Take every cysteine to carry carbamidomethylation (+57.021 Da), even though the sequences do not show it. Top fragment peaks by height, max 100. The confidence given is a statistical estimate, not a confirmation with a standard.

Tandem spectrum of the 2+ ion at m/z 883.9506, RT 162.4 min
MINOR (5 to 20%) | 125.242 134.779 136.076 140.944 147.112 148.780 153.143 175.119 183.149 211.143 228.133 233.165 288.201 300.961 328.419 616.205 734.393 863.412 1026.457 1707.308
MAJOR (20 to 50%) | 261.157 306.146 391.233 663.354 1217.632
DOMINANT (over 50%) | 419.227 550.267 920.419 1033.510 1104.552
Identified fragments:
| m/z | ion |
|---|---|
| 175.119 | y1 +R |
| 288.201 | y2 +L |
| 863.412 | y7 |
| 920.419 | y8 +G |
| 1033.510 | y9 +L |
| 1104.552 | y10 +A |
| 1217.632 | y11 +L |
| 306.146 | b3 +(pyro)-QPP |
| 419.227 | b4 +L |
| 550.267 | b5 +M |
| 663.354 | b6 +L |
| 734.393 | b7 +A |
| 391.233 | a4 |
| 183.149 | internal-PL-CO |
| 211.143 | internal-PL |
ID: (pyro)-QPPLMLALGQASECLR
Certainty: very high, 99%
Chemical formula: C76H127N21O23S2; Calculated monoisotopic mass: 1765.8855 Da; Precursor error: +0.6 ppm; Backbone bonds with an ion: 9 of 15; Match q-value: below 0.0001; Protein match: Ran-binding protein 10 (Ranbp10, Q6VN19); Taxon: Mus musculus; Neutral mass: 1765.887 Da

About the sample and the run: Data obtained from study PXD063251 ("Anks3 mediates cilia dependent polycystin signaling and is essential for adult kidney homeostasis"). The sample was taken from Mus musculus. Conditions of this sample: strain: Pkd1 flox/flox; Pax8rtTA; TetOCre; material: primary kidney cell culture; extract: anti-Anks3 immunoprecipitate, 75 kDa gel band. Digestion of the proteins employed trypsin. The measurements were made on Q Exactive Plus.